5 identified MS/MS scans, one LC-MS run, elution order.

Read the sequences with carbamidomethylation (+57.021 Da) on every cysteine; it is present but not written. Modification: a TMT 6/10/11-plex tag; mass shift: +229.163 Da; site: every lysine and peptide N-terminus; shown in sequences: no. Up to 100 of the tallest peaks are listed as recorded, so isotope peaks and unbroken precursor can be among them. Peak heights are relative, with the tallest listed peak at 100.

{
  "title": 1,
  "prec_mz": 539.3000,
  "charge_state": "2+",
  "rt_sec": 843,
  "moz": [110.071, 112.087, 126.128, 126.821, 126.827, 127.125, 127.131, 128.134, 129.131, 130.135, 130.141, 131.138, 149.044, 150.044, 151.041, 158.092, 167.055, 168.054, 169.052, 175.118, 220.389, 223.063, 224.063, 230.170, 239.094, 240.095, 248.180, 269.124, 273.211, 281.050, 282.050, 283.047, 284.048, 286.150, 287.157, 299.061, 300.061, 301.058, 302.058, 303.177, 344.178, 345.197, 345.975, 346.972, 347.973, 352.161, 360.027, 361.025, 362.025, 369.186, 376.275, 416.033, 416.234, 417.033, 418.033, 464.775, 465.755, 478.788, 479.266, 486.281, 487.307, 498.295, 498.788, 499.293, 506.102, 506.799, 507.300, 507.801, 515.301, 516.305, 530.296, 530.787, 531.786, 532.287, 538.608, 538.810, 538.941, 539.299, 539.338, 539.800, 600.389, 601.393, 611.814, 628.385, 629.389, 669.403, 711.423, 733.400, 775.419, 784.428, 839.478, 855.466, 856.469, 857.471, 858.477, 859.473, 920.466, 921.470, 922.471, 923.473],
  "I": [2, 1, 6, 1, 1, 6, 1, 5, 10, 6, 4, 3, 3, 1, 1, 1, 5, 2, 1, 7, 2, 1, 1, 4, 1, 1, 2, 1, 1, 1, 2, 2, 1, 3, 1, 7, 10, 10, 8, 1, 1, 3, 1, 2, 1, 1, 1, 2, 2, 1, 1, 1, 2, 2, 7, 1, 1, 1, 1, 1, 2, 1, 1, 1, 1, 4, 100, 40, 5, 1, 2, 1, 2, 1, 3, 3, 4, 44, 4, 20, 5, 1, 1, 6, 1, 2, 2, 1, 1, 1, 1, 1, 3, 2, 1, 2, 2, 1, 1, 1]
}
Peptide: DAVIM[+15.9949]QR, strong, 90%
Calculated monoisotopic mass: 1076.5851 Da
Share of listed intensity explained: 69%
Taxon: Oceanidesulfovibrio marinus
Fragment matches: 112.087 -> imm. R-NH3, 126.128 -> tag reporter, 127.125 -> tag reporter, 127.131 -> tag reporter, 128.134 -> tag reporter, 129.131 -> tag reporter, 130.135 -> tag reporter, 130.141 -> tag reporter, 131.138 -> tag reporter, 158.092 -> y1-NH3, 175.118 -> y1, 230.170 -> intact tag, 286.150 -> y2-NH3, 303.177 -> y2, 345.197 -> b1, 416.234 -> b2, 487.307 -> a3, 507.300 -> parent-CH4SO²⁺, 507.801 -> parent-CH4SO²⁺ M+1, 515.301 -> b3, 516.305 -> b3 M+1, 530.296 -> parent-H2O²⁺, 530.787 -> parent-NH3²⁺, 539.299 -> parent²⁺, 539.800 -> parent²⁺ M+1, 600.389 -> a4, 601.393 -> a4 M+1, 628.385 -> b4, 629.389 -> b4 M+1, 669.403 -> y6-CH4SO, 711.423 -> b5-CH4SO, 733.400 -> y6, 775.419 -> b5, 839.478 -> b6-CH4SO

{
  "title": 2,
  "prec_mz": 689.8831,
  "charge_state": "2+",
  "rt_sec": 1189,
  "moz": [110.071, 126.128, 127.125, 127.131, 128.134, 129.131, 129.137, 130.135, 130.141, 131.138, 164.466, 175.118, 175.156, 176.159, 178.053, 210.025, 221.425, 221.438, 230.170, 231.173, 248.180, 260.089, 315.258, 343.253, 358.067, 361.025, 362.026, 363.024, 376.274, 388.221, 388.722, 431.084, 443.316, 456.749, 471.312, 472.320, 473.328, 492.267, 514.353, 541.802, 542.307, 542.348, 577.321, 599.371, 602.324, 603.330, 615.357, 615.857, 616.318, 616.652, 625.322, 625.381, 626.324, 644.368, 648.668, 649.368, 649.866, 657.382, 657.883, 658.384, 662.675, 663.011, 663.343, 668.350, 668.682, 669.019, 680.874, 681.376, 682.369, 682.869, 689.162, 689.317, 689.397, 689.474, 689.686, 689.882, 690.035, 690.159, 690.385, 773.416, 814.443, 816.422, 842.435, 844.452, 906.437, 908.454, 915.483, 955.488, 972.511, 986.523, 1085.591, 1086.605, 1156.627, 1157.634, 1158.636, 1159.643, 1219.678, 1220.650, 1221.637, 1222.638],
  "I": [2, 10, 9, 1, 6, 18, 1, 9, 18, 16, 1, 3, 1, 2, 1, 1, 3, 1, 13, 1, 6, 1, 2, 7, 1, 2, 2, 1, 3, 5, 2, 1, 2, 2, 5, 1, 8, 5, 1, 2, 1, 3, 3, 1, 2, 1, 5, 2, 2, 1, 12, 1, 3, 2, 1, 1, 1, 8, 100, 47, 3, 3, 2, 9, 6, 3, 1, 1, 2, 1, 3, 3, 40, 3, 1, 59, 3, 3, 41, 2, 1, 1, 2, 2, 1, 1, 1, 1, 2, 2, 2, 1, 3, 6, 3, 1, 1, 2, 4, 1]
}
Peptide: LQAM[+15.9949]GCPK, strong, 90%
Calculated monoisotopic mass: 1377.7514 Da
Share of listed intensity explained: 65%
Taxon: Oceanidesulfovibrio marinus
Fragment matches: 126.128 -> tag reporter, 127.125 -> tag reporter, 127.131 -> tag reporter, 128.134 -> tag reporter, 129.131 -> tag reporter, 129.137 -> tag reporter, 130.135 -> tag reporter, 130.141 -> tag reporter, 131.138 -> tag reporter, 230.170 -> intact tag, 231.173 -> intact tag M+1, 315.258 -> a1, 343.253 -> b1, 376.274 -> y1, 443.316 -> a2, 471.312 -> b2, 473.328 -> y2, 514.353 -> a3, 542.348 -> b3, 657.883 -> parent-CH4SO²⁺, 658.384 -> parent-CH4SO²⁺ M+1, 680.874 -> parent-H2O²⁺, 681.376 -> parent-H2O²⁺ M+1, 689.882 -> parent²⁺, 690.385 -> parent²⁺ M+1, 773.416 -> y5-CH4SO, 842.435 -> b6-CH4SO, 844.452 -> y6-CH4SO, 906.437 -> b6, 908.454 -> y6, 972.511 -> y7-CH4SO

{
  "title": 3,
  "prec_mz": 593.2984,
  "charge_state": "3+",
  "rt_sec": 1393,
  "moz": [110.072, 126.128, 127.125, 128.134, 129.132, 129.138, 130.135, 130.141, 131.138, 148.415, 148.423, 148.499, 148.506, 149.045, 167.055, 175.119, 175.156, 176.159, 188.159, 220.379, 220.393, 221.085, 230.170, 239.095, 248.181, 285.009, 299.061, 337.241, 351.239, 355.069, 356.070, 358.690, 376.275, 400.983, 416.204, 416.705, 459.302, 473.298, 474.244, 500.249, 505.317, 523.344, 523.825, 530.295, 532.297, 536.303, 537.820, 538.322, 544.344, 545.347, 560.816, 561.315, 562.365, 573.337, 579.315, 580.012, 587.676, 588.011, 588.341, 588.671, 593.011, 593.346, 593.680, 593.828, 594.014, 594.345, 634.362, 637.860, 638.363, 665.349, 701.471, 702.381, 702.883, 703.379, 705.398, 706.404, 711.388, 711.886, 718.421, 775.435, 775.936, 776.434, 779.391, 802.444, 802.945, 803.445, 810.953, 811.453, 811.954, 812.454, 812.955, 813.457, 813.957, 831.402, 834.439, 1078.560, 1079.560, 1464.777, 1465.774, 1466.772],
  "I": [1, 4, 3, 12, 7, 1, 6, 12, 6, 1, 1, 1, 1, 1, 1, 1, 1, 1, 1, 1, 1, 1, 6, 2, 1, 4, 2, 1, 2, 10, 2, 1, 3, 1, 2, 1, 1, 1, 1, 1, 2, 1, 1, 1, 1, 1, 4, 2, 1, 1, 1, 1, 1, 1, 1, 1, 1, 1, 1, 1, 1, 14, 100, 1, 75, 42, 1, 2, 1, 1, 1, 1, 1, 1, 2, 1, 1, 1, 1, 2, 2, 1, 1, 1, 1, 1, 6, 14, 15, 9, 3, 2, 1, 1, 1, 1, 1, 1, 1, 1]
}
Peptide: FMAHDPANECK, strong, 90%
Calculated monoisotopic mass: 1776.8693 Da
Share of listed intensity explained: 16%
Taxon: Oceanidesulfovibrio marinus
Fragment matches: 110.072 -> imm. H, 126.128 -> tag reporter, 127.125 -> tag reporter, 128.134 -> tag reporter, 129.132 -> tag reporter, 129.138 -> tag reporter, 130.135 -> tag reporter, 130.141 -> tag reporter, 131.138 -> tag reporter, 230.170 -> intact tag, 358.690 -> b4²⁺, 376.275 -> y1, 416.204 -> b5²⁺, 416.705 -> b5²⁺ M+1, 474.244 -> y6²⁺, 500.249 -> b7²⁺, 536.303 -> y2, 579.315 -> b3, 665.349 -> y3, 779.391 -> y4, 831.402 -> b5
Looks chimeric with: GGKPFEAEEK/3 at m/z 593.68, with 505.317 -> y2, 634.362 -> y3, 701.471 -> b3, 705.398 -> y4, 834.439 -> y5, 1078.560 -> y7

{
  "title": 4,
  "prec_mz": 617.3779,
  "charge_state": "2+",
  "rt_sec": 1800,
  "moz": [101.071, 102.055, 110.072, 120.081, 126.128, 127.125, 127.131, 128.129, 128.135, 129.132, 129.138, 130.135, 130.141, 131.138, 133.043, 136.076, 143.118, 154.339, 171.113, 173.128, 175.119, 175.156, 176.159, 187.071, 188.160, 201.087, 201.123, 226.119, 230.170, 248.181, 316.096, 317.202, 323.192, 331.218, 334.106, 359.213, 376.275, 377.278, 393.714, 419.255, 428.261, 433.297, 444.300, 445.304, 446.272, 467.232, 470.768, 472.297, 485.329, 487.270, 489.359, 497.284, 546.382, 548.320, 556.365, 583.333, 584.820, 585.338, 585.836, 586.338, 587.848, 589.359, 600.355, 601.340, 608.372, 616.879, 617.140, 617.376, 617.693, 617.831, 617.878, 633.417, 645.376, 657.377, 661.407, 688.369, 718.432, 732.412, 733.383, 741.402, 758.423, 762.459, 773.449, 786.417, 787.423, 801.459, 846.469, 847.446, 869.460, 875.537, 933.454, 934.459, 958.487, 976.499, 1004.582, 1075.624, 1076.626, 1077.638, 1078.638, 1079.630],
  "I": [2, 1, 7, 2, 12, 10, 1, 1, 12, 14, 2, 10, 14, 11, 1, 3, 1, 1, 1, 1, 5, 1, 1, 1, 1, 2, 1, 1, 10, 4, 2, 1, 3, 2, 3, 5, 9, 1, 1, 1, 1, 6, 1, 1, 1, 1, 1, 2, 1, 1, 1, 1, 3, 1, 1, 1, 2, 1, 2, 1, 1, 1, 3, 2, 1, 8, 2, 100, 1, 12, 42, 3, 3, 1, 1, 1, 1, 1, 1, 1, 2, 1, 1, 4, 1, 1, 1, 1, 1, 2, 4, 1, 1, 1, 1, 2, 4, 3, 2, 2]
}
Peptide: ELESLGK, very strong, 99%
Calculated monoisotopic mass: 1232.7382 Da
Share of listed intensity explained: 68%
Taxon: Oceanidesulfovibrio marinus
Fragment matches: 102.055 -> imm. E, 126.128 -> tag reporter, 127.125 -> tag reporter, 127.131 -> tag reporter, 128.129 -> tag reporter, 128.135 -> tag reporter, 129.132 -> tag reporter, 129.138 -> tag reporter, 130.135 -> tag reporter, 130.141 -> tag reporter, 131.138 -> tag reporter, 230.170 -> intact tag, 331.218 -> a1, 359.213 -> b1, 376.275 -> y1, 377.278 -> y1 M+1, 433.297 -> y2, 444.300 -> a2, 472.297 -> b2, 546.382 -> y3, 583.333 -> b3-H2O, 601.340 -> b3, 608.372 -> parent-H2O²⁺, 617.376 -> parent²⁺, 617.878 -> parent²⁺ M+1, 633.417 -> y4, 688.369 -> b4, 762.459 -> y5, 801.459 -> b5, 875.537 -> y6

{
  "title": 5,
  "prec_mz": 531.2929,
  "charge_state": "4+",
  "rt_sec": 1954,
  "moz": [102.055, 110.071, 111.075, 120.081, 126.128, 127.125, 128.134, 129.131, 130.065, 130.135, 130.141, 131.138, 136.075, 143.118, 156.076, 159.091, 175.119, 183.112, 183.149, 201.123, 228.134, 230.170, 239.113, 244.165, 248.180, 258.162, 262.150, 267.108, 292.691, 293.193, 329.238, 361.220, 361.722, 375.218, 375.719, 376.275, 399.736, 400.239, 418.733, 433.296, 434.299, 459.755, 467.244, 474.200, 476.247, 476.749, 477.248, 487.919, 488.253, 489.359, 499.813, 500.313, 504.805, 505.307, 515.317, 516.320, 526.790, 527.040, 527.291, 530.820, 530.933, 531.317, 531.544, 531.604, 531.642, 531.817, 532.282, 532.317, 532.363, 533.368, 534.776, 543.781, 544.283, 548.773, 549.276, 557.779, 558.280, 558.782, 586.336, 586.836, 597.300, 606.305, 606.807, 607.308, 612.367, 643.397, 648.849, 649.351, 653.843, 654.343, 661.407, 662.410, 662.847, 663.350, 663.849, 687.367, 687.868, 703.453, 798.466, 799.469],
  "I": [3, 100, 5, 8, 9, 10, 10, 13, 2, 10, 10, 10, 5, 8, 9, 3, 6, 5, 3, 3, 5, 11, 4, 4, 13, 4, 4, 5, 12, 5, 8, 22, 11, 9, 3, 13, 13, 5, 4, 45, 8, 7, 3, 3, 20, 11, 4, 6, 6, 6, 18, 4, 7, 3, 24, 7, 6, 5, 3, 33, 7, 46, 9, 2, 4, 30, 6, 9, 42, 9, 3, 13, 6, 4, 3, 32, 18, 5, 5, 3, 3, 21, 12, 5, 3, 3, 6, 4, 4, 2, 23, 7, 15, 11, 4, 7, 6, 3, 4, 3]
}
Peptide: VWPHSDYPLHEVGK, very strong, 99%
Calculated monoisotopic mass: 2121.1413 Da
Share of listed intensity explained: 61%
Fragment matches: 102.055 -> imm. E, 110.071 -> imm. H, 111.075 -> imm. H M+1, 126.128 -> tag reporter, 127.125 -> tag reporter, 128.134 -> tag reporter, 129.131 -> tag reporter, 130.135 -> tag reporter, 130.141 -> tag reporter, 131.138 -> tag reporter, 136.075 -> imm. Y, 159.091 -> imm. W, 230.170 -> intact tag, 239.113 -> internal HE-CO, 267.108 -> internal HE, 329.238 -> b1, 375.218 -> b4²⁺, 375.719 -> b4²⁺ M+1, 376.275 -> y1, 399.736 -> y5²⁺, 400.239 -> y5²⁺ M+1, 418.733 -> b5²⁺, 433.296 -> y2, 434.299 -> y2 M+1, 467.244 -> b6-H2O²⁺, 476.247 -> b6²⁺, 476.749 -> b6²⁺ M+1, 477.248 -> internal PLHE, 487.919 -> b10³⁺, 488.253 -> b10³⁺ M+1, 504.805 -> y7²⁺, 505.307 -> y7²⁺ M+1, 515.317 -> b2, 516.320 -> b2 M+1, 526.790 -> parent-H2O⁴⁺, 527.040 -> parent-NH3⁴⁺, 527.291 -> parent-NH3⁴⁺ M+1, 548.773 -> b7-H2O²⁺, 549.276 -> b7-H2O²⁺ M+1, 557.779 -> b7²⁺, 558.280 -> b7²⁺ M+1, 558.782 -> b7²⁺ M+2, 586.336 -> y8²⁺, 586.836 -> y8²⁺ M+1, 597.300 -> b8-H2O²⁺, 606.305 -> b8²⁺, 606.807 -> b8²⁺ M+1, 607.308 -> b8²⁺ M+2, 612.367 -> b3, 643.397 -> y4-H2O, 653.843 -> b9-H2O²⁺, 654.343 -> b9-H2O²⁺ M+1, 661.407 -> y4, 662.410 -> y4 M+1, 662.847 -> b9²⁺, 663.350 -> b9²⁺ M+1, 663.849 -> b9²⁺ M+2, 687.367 -> y10²⁺, 687.868 -> y10²⁺ M+1, 798.466 -> y5, 799.469 -> y5 M+1

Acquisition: Sample origin: Oceanidesulfovibrio marinus. Experimental condition: run type: fraction series; strain: CS1; material: cells. Protease: trypsin. Fragmentation: HCD; instrument: Q Exactive Plus.